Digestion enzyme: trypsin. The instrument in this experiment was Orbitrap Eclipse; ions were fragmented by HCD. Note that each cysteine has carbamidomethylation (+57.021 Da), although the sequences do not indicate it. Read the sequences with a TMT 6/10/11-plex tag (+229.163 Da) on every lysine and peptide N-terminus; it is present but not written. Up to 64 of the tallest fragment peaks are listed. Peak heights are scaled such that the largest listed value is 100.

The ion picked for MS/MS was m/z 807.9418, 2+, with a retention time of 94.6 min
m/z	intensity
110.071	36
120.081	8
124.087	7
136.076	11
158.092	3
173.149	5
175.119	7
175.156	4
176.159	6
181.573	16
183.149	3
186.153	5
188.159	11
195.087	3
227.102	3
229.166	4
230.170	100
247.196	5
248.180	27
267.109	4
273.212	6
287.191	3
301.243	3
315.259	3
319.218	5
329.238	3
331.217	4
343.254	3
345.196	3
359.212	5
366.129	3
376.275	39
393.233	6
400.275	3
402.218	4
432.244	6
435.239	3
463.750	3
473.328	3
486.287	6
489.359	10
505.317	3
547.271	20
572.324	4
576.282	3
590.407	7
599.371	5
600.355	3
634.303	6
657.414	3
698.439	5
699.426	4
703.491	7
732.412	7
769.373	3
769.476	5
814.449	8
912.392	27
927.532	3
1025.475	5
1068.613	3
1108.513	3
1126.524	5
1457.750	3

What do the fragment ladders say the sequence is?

The 2+ precursor at m/z 807.9418 corresponds to a neutral mass of 1613.869 Da.

The y series goes from the C-terminus, and its starting value is water plus a proton (19.018):
y1 376.275: +357.257 = K(+229.16)
y2 489.359: +113.084 = L/I
y3 590.407: +101.048 = T
y4 703.491: +113.084 = L/I
y 1068.613: +365.122 = an unassigned stretch
Interval from the last y ion to the full peptide (MH+): 546.26 = a gap consistent with M + W, after taking off the terminal +229.16

From the N-terminus, the b series, with one proton (1.007) as its origin:
b 432.244: +431.237 = a gap consistent with A + M, or D + S, after taking off the terminal +229.16
b 547.271: +115.027 = D
b 634.303: +87.032 = S
b 912.392: +278.089 = a gap consistent with D + Y, or F + M, or M + M(+15.99)
b 1025.475: +113.083 = L/I
b 1126.524: +101.049 = T
Whole peptide (MH+, less water) minus the last b ion: 470.34 = a gap consistent with K(+229.16) + L/I

Putting the steps together: [431.237]DS[278.089]LTLK. This is not a full sequence. I and L are not distinguished.

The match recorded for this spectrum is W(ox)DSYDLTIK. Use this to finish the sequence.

Gap 431.237 -> (tmt)-W(ox) (431.237)
Gap 278.089 -> YD (278.090)
Whole peptide: calculated 1613.871 Da, measured 1613.869.

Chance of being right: 90%
Matched peaks: 376.275 y1; 489.359 y2; 590.407 y3; 703.491 y4; 1068.613 y7; 432.244 b1; 547.271 b2; 634.303 b3; 912.392 b5; 1025.475 b6; 1126.524 b7; 1108.513 b7-18; 366.129 internal-DSY; 136.076 Y immonium; 230.170 cleaved tag